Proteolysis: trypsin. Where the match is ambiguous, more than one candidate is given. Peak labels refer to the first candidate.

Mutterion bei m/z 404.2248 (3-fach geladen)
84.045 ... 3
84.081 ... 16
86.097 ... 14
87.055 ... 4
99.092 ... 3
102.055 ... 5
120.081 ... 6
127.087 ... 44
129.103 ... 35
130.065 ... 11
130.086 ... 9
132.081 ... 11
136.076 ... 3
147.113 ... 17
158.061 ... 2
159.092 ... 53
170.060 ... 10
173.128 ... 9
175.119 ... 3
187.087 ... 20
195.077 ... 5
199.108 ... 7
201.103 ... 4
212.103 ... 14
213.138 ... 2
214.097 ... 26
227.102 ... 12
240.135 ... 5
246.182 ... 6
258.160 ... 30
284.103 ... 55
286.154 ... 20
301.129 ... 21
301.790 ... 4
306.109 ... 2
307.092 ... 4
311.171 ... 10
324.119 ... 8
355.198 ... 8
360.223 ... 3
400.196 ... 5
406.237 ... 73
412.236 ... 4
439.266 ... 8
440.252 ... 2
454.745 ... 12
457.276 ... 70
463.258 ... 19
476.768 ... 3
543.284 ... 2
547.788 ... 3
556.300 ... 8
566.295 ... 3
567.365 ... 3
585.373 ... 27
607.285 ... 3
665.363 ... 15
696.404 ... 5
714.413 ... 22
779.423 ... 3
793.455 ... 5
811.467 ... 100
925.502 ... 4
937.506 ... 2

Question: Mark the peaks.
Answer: 147.113 = y1; 246.182 = y2; 360.223 = y3; 457.276 = y4; 585.373 = y5; 714.413 = y6; 811.467 = y7; 406.237 = y7^2; 925.502 = y8; 463.258 = y8^2; 556.300 = y9^2; 286.154 = b2; 400.196 = b3; 129.103 = y1-H2O; 130.086 = y1-NH3; 439.266 = y4-H2O; 440.252 = y4-NH3; 696.404 = y6-H2O; 793.455 = y7-H2O; 454.745 = y8-NH3^2; 547.788 = y9-NH3^2; 258.160 = a2; 199.108 = internal PE-CO; 212.103 = internal NP; 227.102 = internal PE; 301.129 = internal WN; 311.171 = internal PNV; 355.198 = internal PEK; 566.295 = internal PEKPN; 665.363 = internal PEKPNV; 84.045 = E-H2O immonium; 84.081 = K-NH3 immonium; 87.055 = N immonium; 102.055 = E immonium; 159.092 = W immonium

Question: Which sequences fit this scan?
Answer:
1) VWNPEKPNVK: 0.99